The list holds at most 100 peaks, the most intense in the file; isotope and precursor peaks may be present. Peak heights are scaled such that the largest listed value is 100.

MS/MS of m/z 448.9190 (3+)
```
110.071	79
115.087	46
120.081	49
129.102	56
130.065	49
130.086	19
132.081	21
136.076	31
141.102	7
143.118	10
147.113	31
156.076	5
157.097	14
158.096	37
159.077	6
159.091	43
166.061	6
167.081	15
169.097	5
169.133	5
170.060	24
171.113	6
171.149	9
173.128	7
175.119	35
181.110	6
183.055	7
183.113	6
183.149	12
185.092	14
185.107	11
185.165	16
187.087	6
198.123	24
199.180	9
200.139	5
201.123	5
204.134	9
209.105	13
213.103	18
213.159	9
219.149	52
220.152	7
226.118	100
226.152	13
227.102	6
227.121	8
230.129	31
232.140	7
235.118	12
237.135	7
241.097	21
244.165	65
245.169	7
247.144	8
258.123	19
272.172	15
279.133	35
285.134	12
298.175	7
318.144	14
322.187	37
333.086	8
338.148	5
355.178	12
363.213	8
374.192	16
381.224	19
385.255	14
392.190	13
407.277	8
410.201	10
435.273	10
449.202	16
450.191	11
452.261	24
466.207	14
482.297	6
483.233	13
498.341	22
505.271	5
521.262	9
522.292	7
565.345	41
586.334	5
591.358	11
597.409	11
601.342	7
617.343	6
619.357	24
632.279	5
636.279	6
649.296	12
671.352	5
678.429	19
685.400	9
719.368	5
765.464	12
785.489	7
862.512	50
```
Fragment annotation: 147.113 y1 +K, 244.165 y2 +P, 381.224 y3 +H, 452.261 y4 +A, 565.345 y5 +L, 678.429 y6 +I, 765.464 y7 +S, 862.512 y8 +P, 258.123 b2 +WA, 355.178 b3 +P, 483.233 b4 +Q, 129.102 y1-18, 130.086 y1-17, 363.213 y3-18, 466.207 b4-17, 230.129 a2, 298.175 internal PSI, 322.187 internal LAH, 410.201 internal PQPS, 435.273 internal ILAH, 482.297 internal PSILA, 619.357 internal PSILAH, 110.071 imm(H), 159.091 imm(W), 245.169 y2 isotope
Matches:
1) WAPQPSILAHPK [0.99]
Modifications: none
Calculated monoisotopic mass: 1343.7350 Da
Precursor mass error: +0.1 ppm
Bond coverage: 10 of 11
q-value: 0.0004
Observed mass: 1343.735 Da

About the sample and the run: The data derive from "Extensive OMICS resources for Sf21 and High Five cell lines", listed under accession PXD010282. Species listed for the study: Spodoptera frugiperda and Trichoplusia ni. The sample: strain: Sf21; material: cells; extract: tryptic peptides, high pH reversed-phase prefractionated; method: MaxQuant Andromeda peak list, HCD FTMS. Digestion enzyme: trypsin. Where isotope peaks gave a fragment's charge, it was converted to its singly charged m/z.